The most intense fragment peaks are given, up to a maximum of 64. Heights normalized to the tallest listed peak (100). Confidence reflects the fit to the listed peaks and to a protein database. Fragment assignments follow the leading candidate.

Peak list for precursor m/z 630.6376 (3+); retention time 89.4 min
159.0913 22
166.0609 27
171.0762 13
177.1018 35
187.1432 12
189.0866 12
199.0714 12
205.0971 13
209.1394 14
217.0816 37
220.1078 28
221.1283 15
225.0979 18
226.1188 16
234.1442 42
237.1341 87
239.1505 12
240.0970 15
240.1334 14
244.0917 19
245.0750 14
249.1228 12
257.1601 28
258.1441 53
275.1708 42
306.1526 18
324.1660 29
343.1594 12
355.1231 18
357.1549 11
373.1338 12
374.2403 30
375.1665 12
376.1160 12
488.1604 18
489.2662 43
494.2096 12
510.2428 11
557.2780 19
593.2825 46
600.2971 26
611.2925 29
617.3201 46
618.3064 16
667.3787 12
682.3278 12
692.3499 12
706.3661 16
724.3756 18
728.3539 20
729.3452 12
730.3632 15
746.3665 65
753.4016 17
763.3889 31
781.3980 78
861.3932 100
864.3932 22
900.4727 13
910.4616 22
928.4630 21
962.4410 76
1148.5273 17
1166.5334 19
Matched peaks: y2+ +QK (275.17), y3+ +V (374.24), y4+ +D (489.27), y5+ +Q (617.32), y6+ +E (746.37), y7+ +D (861.39), y8+ +T (962.44), y10+ +GF (1166.53), b2+ +VH (237.13), b3+ +S (324.17), b4+ +W (510.24), b5+ +T (611.29), b5++ (306.15), b6+ +L (724.38), b7+ +G (781.40), b8+ +F (928.46), y2-H2O+ (257.16), y2-NH3+ (258.14), y5-NH3+ (600.30), y6-H2O+ (728.35), y6-NH3+ (729.35), y10-H2O+ (1148.53), y12-NH3++ (682.33), b5-H2O+ (593.28), b6-H2O+ (706.37), b7-H2O+ (763.39), b8-H2O+ (910.46), a2+ (209.14), a7+ (753.40), a8+ (900.47), internal GF-CO (177.10), internal TD-CO (189.09), internal TD-H2O (199.07), internal GF (205.10), internal TD (217.08), internal FT-CO (221.13), internal HS (225.10), internal QD (244.09), internal DE (245.08), internal FT (249.12), internal QDV (343.16), internal DEQ-H2O (355.12), internal SWT-H2O (357.15), internal DEQ (373.13), internal SWT (375.17), internal DEQD (488.16), W immonium (159.09)
Peptide: VHSWTLGFTDEQDVQK, very strong, 99%
Error: -2.4 ppm | Protein: Phospho-2-dehydro-3-deoxyheptonate aldolase (SPO1942, Q5LS28) | Taxon: Ruegeria pomeroyi

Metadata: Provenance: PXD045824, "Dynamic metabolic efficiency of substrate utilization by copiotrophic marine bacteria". The study covers Alteromonas macleodii and Ruegeria pomeroyi DSS-3. Sample details: strain: DSS-3; material: cells; medium: acetate. Protease used: trypsin. Instrument of acquisition: Orbitrap Fusion.